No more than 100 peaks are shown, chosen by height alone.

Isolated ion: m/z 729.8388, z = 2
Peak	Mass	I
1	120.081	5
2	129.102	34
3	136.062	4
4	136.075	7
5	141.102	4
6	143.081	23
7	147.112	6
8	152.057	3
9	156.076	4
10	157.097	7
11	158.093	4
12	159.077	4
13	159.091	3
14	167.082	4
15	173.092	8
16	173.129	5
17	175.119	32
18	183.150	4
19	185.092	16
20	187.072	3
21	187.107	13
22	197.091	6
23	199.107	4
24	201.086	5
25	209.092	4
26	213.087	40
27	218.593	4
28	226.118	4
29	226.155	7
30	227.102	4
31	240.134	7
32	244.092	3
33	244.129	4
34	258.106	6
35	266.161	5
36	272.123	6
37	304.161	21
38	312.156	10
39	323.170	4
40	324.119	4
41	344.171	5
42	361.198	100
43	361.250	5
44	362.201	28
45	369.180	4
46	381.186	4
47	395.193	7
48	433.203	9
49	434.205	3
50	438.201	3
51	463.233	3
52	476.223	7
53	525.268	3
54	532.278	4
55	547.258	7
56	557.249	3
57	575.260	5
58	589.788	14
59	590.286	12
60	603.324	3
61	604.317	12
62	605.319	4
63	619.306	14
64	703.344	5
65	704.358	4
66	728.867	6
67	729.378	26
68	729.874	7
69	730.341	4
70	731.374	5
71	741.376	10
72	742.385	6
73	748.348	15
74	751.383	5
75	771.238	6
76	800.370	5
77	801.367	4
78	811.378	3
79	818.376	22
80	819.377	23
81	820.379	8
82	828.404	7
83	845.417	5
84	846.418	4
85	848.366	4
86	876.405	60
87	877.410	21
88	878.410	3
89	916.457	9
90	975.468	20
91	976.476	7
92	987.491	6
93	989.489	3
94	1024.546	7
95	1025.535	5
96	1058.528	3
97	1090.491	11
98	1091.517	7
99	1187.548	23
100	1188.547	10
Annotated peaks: 175.119: y1+ +R; 304.161: y2+ +E; 433.203: y3+ +E; 532.278: y4+ +V; 619.306: y5+ +S; 748.348: y6+ +E; 819.377: y7+ +A; 876.405: y8+ +G; 975.468: y9+ +V; 1090.491: y10+ +D; 1187.548: y11+ +P; 143.081: b2+ +AA; 272.123: b3+ +E; 369.180: b4+ +P; 158.093: y1-NH3+; 244.129: a3+; 258.106: int GAE; 312.156: int PDV; 434.205: y3+ M+1; 820.379: y7+ M+1; 877.410: y8+ M+1; 878.410: y8+ M+2; 976.476: y9+ M+1; 1188.547: y11+ M+1
ID: AAEPDVGAESVEER
Match probability: 0.99
Lower-ranked matches: none found
Formula: C59H95N17O26; Calculated mass: 1457.6634 Da; Precursor mass error: -0.3 ppm; Matched intensity: 35%; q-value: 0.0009; Neutral mass: 1457.663 Da; Order not shown by the fragments: none

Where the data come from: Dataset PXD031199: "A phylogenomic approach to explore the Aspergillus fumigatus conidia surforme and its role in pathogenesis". Sample conditions: material: conidial surface peptides (trypsin shaving); medium: potato dextrose agar. Proteins were cut into peptides with trypsin. The experiment used Q Exactive HF as its mass spectrometer.